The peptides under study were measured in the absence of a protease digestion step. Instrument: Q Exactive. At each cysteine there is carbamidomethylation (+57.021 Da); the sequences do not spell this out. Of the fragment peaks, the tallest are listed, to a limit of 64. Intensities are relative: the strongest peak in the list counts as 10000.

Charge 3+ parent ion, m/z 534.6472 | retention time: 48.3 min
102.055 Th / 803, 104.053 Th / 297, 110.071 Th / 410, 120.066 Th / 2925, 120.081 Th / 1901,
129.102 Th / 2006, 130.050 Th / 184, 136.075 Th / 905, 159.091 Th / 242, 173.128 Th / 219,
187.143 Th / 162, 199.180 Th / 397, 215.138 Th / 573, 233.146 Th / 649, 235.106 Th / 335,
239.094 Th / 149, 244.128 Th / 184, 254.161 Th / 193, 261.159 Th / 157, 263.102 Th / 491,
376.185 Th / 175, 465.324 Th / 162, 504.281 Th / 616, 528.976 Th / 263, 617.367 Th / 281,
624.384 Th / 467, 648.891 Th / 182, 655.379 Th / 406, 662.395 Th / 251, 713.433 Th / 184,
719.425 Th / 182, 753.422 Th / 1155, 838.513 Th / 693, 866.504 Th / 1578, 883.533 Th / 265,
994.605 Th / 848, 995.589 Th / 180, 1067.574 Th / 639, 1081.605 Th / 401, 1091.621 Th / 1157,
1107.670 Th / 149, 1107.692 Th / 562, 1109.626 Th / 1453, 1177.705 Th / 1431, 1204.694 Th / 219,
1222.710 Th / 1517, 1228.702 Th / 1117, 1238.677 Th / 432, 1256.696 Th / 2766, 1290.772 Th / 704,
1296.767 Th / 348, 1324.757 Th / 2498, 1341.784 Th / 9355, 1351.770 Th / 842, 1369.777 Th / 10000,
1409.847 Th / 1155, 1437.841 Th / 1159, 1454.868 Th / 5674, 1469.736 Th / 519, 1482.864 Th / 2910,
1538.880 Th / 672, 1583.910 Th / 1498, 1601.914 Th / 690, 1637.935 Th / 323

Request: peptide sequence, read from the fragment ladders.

Precursor neutral mass is 1600.920 Da (m/z 534.6472, charge state 3+).

Reading the b ions from the N-terminus, with a proton (1.007) as the start:
b2 254.161: +253.154 = perhaps P + R (order unknown)
b ion 624.384: +370.223 = an open gap
b ion 753.422: +129.038 = E
b ion 866.504: +113.082 = L/I
b ion 994.605: +128.101 = K
b ion 1109.626: +115.021 = D
b ion 1256.696: +147.070 = F
b ion 1369.777: +113.081 = L/I
b ion 1482.864: +113.087 = L/I
Step from the last b ion to MH+ less water: 101.05 = T

What the steps support is [gap 253.154][gap 370.223]ELKDFLLT; they leave the rest open. Each L may be isoleucine.

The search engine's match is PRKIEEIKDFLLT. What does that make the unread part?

- PR: calculated 253.154, observed 253.154
- KIE: calculated 370.222, observed 370.223
Calculated mass 1600.919 Da; observed 1600.920 Da.

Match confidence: 0.99
Fragment assignments: 102.055 = y1-H2O, 120.066 = y1, 120.081 = imm(F), 215.138 = y2-H2O, 233.146 = y2, 235.106 = internal-DF-CO, 244.128 = internal-KD, 254.161 = b2, 261.159 = internal-FL, 263.102 = internal-DF, 376.185 = internal-DFL, 504.281 = internal-IKDF, 528.976 = parent-NH3³⁺, 624.384 = b5, 753.422 = b6, 838.513 = a7, 866.504 = b7, 994.605 = b8, 1091.621 = b9-H2O, 1109.626 = b9, 1228.702 = a10, 1238.677 = b10-H2O, 1256.696 = b10, 1341.784 = a11, 1351.770 = b11-H2O, 1369.777 = b11, 1454.868 = a12, 1482.864 = b12, 1601.914 = parent